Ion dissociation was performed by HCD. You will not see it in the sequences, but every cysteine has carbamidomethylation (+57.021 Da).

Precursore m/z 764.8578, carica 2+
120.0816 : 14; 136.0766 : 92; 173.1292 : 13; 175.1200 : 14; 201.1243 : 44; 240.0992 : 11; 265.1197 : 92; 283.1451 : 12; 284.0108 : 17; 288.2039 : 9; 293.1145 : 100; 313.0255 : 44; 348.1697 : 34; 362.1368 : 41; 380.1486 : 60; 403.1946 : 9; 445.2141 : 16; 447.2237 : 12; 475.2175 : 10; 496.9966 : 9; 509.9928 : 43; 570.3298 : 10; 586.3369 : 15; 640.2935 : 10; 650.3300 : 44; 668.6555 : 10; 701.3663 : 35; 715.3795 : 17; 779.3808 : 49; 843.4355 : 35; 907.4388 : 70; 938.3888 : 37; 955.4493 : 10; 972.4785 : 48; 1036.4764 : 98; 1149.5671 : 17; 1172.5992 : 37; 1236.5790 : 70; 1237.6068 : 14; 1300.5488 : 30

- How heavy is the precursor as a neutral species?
  Computed: 1527.701 Da. Method: (m/z − 1.00728) × 2.

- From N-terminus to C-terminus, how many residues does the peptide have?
  12 residues long.

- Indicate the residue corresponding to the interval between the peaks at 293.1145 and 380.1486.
  A gap of 87.0341 fits serine (S), residue mass 87.0320.

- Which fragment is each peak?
  y1 (175.12) | y2 (288.20) | y5 (650.33) | y6 (779.38) | y7 (907.44) | y8 (1036.48) | y9 (1149.57) | y10 (1236.58) | b2 (293.11) | b3 (380.15) | y5-CH4SO (586.34) | y6-CH4SO (715.38) | y7-CH4SO (843.44) | y7-H2O 2+ (445.21) | y8-CH4SO (972.48) | y10-CH4SO (1172.60) | b3-H2O (362.14) | b4-H2O (475.22) | a2 (265.12) | internal-SL-CO (173.13) | internal-SL (201.12) | Y immonium (136.08)

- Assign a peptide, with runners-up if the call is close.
  YESLEQENTM[+15.9949]LR, very strong, 99%

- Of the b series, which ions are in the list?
  b2 and b3.

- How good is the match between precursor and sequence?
  Compared with the calculated m/z (764.8510), the error amounts to +8.8 ppm.